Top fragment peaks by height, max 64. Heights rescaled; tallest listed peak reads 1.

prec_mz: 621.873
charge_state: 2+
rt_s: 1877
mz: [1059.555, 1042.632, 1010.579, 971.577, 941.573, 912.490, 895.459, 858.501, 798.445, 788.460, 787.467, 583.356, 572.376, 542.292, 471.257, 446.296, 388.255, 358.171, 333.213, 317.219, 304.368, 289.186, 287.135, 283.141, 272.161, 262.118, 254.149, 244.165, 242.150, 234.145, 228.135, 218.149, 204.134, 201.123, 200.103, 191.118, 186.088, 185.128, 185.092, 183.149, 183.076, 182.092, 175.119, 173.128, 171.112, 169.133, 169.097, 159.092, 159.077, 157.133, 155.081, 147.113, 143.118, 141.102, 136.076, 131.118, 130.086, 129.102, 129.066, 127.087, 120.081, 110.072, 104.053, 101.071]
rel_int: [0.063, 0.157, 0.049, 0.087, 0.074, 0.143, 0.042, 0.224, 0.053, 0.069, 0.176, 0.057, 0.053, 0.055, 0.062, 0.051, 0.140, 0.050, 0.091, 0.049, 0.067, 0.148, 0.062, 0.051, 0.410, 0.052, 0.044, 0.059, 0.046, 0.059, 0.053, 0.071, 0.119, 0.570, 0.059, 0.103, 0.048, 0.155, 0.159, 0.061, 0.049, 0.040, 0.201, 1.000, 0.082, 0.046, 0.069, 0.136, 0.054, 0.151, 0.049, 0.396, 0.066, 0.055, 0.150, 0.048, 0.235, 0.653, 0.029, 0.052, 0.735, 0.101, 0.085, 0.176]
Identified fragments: 147.113: y1, 218.149: y2, 289.186: y3, 388.255: y4, 572.376: y6, 787.467: y8, 858.501: y9, 1042.632: y11, 201.123: b2, 272.161: b3, 129.102: y1-H2O, 130.086: y1-NH3, 254.149: b3-H2O, 173.128: a2, 244.165: a3, 143.118: VA-CO internal, 157.133: AL-CO internal, 159.077: AS internal, 171.112: VA internal, 185.128: AL internal, 200.103: QA internal, 242.150: VAA internal, 287.135: ASQ internal, 358.171: ASQA internal, 101.071: immonium Q
Putative peptide: TVALASQAIVAAK - almost certain
Mods: none
Molecular formula: C55H99N15O17
Backbone bonds with an ion: 9 of 12
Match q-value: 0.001
Protein match: Protein C10 (PCOR1329_LOCUS53077, A0ABN9V1U3)
Residues: 193-205
Observed mass: 1241.731 Da

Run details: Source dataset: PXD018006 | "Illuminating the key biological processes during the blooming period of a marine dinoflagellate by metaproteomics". Material from Prorocentrum donghaiense was analysed. Experimental condition: material: cells (field phytoplankton); setting: coastal sea, dinoflagellate bloom area; extract: tryptic peptides, high-pH reversed-phase fraction. Digestion of the proteins employed trypsin. Fragmentation was carried out by HCD, with Q Exactive HF as the instrument.